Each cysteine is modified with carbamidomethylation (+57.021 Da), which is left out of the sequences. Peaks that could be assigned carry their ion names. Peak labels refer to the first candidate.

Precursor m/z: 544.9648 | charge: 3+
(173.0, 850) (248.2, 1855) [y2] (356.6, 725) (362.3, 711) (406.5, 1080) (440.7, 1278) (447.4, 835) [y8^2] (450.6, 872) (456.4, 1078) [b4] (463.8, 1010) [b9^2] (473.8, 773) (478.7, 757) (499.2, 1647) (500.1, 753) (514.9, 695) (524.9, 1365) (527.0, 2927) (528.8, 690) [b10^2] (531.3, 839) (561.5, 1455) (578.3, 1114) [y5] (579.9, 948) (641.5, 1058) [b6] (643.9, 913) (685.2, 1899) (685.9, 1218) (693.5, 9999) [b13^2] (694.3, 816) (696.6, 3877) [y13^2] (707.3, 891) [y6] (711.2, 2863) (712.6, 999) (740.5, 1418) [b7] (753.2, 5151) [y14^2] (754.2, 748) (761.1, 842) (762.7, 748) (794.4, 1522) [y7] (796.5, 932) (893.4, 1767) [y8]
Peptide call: KIVDGKVVSETNDTK (prob. 0.99)
Modifications: none | Theoretical neutral mass: 1631.8730 Da | Precursor mass error: -0.3 ppm | Matched intensity: 52% | Bonds covered: 9 of 14 | Measured neutral mass: 1631.873 Da | Stretches of unproven order: V3-D4, G5-K6, T11-D13, T14-K15

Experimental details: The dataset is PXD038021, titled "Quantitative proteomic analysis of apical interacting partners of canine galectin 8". The sample was taken from Canis lupus familiaris. Recorded for this sample: treatment: GST-galectin 8 pull-down; extract: apical biotinylation and two-step affinity purification. Digestion protease: trypsin. The fragmentation method was CID, and the measurements were made on LTQ Orbitrap Elite. Low-resolution MS/MS; allow 0.5 m/z on fragment masses.